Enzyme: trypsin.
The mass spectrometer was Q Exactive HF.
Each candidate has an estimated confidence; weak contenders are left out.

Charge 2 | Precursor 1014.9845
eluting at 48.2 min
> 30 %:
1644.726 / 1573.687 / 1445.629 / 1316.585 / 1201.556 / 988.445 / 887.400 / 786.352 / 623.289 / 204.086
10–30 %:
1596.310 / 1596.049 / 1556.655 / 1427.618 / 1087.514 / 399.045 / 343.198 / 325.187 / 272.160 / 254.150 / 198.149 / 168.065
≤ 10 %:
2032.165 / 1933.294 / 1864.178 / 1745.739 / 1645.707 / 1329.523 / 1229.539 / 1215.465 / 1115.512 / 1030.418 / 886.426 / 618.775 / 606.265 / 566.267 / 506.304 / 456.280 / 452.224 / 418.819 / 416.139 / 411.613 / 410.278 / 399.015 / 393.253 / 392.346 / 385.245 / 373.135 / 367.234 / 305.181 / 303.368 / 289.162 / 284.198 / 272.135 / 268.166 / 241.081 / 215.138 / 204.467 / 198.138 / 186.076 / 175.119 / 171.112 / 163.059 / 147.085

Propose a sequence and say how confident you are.
IGLTAQEDNVTTYGNYNR
Match probability: 0.99
Close rivals: none

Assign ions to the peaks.
171.112,b(2)
175.119,y(1)
215.138,int LT
254.150,int GLT-H2O
272.135,y(2)-NH3
272.160,int GLT
284.198,b(3)
289.162,y(2)
343.198,int GLTA
367.234,b(4)-H2O
373.135,int QED
385.245,b(4)
452.224,y(3)
456.280,b(5)
566.267,y(4)
606.265,y(5)-NH3
623.289,y(5)
786.352,y(6)
887.400,y(7)
988.445,y(8)
1087.514,y(9)
1201.556,y(10)
1316.585,y(11)
1427.618,y(12)-H2O
1445.629,y(12)
1556.655,y(13)-NH3
1573.687,y(13)
1644.726,y(14)

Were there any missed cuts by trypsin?
No missed cleavages.

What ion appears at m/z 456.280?
The identity of the m/z 456.280 peak is b(5): the first 5 residues (IGLTA), charge 1+.